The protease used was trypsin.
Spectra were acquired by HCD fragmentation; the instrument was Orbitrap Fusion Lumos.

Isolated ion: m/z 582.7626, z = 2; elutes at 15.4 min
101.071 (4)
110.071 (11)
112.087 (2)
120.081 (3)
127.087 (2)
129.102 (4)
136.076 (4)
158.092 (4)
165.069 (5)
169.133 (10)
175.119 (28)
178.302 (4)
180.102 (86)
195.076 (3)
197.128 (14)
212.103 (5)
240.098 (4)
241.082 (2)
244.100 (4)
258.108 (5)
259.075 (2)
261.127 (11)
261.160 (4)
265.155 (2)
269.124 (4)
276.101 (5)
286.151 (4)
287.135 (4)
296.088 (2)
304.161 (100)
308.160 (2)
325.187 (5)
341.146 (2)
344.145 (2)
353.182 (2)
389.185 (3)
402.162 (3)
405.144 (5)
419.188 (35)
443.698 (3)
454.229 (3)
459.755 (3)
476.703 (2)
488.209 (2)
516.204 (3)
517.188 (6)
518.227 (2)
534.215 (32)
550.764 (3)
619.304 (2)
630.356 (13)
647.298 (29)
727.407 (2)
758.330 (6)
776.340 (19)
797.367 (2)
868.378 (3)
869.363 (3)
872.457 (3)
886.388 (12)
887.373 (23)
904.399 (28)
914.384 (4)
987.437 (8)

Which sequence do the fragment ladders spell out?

The precursor m/z of 582.7626 at charge 2+ translates to a neutral mass of 1163.511 Da.

y series, C-terminal end first, starting from the mass of water plus a proton (19.018):
y1 175.119: +156.101 = R
y2 304.161: +129.042 = E
y3 419.188: +115.027 = D
y4 534.215: +115.027 = perhaps D
y5 647.298: +113.083 = L/I
y6 776.340: +129.042 = E
y7 904.399: +128.059 = Q
Gap from the last y ion to MH+: 260.12 = possibly L/I + M(+15.99), or P + Y (order not shown)

b series, N-terminal residue first, counted from a proton (1.007):
b2 261.127: +260.120 = possibly L/I + M(+15.99), or P + Y (order not shown)
b3 389.185: +128.058 = Q
b4 518.227: +129.042 = E

From these steps alone: [260.120]QEL[115.027]DER. Each L may be isoleucine.

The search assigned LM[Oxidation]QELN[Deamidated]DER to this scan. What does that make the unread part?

LM[Oxidation] accounts for the 260.120 gap (calc. 260.119).
N[Deamidated] accounts for the 115.027 gap (calc. 115.027).
Its calculated mass is 1163.513 Da, and the precursor gives 1163.511.

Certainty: very high, 99%
Fragment assignments:
ion	m/z
y1	175.119
y2	304.161
y3	419.188
y4	534.215
y5	647.298
y6	776.340
y7	904.399
b2	261.127
b3	389.185
b4	518.227
y1-NH3	158.092
y2-H2O	286.151
y2-NH3	287.135
y3-NH3	402.162
y4-H2O	516.204
y4-NH3	517.188
y6-H2O	758.330
y7-H2O	886.388
y7-NH3	887.373
y7-H2O++	443.698
y8-CH4SO	987.437
b2-CH4SO	197.128
b3-CH4SO	325.187
b4-CH4SO	454.229
b7-CH4SO	797.367
p-CH4SO++	550.764
int QE-H2O	240.098
int QE	258.108
int M[Oxidation]Q	276.101
int LN[Deamidated]D	344.145
int M[Oxidation]QE	405.144
imm. Q	101.071
imm. R-NH3	112.087